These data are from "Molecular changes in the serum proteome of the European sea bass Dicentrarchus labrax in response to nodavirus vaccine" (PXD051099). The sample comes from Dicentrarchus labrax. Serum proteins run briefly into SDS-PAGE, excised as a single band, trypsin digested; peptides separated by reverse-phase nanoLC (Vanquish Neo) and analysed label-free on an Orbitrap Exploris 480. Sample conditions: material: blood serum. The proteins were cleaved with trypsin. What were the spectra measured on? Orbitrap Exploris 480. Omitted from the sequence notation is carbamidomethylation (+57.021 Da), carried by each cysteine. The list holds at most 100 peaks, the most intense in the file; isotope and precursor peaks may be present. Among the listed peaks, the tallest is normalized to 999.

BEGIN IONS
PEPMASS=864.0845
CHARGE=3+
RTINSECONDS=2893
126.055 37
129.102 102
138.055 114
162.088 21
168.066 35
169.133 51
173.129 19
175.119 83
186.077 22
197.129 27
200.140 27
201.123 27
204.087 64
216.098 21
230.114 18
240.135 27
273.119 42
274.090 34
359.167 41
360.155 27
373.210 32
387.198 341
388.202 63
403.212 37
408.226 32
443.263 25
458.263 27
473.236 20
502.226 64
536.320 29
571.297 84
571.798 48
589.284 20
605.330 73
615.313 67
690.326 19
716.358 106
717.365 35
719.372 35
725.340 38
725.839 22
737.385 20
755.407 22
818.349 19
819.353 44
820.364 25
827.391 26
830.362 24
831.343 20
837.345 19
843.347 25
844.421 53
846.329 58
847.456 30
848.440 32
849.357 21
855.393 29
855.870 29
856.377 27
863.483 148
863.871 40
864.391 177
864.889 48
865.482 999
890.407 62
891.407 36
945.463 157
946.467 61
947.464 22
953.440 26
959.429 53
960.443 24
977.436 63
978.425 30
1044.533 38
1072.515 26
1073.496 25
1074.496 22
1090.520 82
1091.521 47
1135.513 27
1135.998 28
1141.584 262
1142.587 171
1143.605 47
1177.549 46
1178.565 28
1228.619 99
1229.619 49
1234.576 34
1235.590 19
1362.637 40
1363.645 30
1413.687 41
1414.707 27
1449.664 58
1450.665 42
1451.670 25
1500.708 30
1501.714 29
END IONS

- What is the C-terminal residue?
  R, arginine.

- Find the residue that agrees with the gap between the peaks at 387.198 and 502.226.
  Gap: 115.028 | Match: aspartate (D) | Residue mass: 115.027

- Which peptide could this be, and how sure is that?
    KAGSVSCEASLSGQSPVTQTLDPDR (very strong)

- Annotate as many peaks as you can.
  169.133 -> PV-CO internal, 173.129 -> SL-CO internal, 175.119 -> y_1, 197.129 -> PV internal, 200.140 -> b_2, 201.123 -> SL internal, 216.098 -> QS internal, 230.114 -> TQ internal, 240.135 -> b_3-NH3, 273.119 -> y_2-NH3, 387.198 -> y_3, 388.202 -> y_3 M+1, 443.263 -> b_5, 473.236 -> y_8++, 502.226 -> y_4, 571.297 -> y_10++, 571.798 -> y_10++ M+1, 589.284 -> b_12++, 615.313 -> y_5, 690.326 -> b_7, 716.358 -> y_6, 717.365 -> y_6 M+1, 725.340 -> b_15++, 725.839 -> b_15++ M+1, 827.391 -> y_7-NH3, 844.421 -> y_7, 890.407 -> b_9, 891.407 -> b_9 M+1, 945.463 -> y_8, 946.467 -> y_8 M+1, 947.464 -> y_8 M+2, 959.429 -> b_10-H2O, 977.436 -> b_10, 1044.533 -> y_9, 1072.515 -> b_11-H2O, 1073.496 -> b_11-NH3, 1074.496 -> b_11-NH3 M+1, 1090.520 -> b_11, 1091.521 -> b_11 M+1, 1141.584 -> y_10, 1142.587 -> y_10 M+1, 1177.549 -> b_12, 1228.619 -> y_11, 1229.619 -> y_11 M+1, 1234.576 -> b_13, 1235.590 -> b_13 M+1, 1362.637 -> b_14, 1363.645 -> b_14 M+1, 1413.687 -> y_13, 1449.664 -> b_15, 1450.665 -> b_15 M+1, 1451.670 -> b_15 M+2